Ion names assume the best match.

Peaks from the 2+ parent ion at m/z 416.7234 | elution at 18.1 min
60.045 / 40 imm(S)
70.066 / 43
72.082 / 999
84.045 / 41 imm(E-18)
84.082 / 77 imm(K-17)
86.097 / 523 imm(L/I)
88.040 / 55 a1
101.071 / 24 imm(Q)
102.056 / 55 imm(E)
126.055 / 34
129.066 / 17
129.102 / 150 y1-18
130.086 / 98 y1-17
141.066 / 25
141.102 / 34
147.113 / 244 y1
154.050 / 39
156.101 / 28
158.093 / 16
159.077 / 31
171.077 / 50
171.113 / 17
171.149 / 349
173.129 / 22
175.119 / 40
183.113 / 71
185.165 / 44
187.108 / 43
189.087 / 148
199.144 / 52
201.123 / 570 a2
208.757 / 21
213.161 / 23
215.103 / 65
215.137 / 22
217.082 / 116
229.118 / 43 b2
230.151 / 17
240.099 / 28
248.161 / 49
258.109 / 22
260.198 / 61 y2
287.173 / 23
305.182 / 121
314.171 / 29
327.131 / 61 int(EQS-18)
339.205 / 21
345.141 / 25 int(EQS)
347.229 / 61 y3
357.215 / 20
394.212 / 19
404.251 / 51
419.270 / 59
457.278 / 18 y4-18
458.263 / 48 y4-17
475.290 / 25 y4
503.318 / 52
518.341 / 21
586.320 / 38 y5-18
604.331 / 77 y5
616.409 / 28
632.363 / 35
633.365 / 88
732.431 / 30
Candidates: {"DLEQSIK": "40%", "DIEQSLK": "40%", "DIEQSIK": "20%"}
Precursor neutral mass: 831.432 Da

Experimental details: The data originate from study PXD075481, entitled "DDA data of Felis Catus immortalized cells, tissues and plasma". The sample originates from Felis catus. Sample conditions: material: brain tissue; health: healthy. enzyme=trypsin. Note that the data were acquired on Q Exactive HF with HCD fragmentation.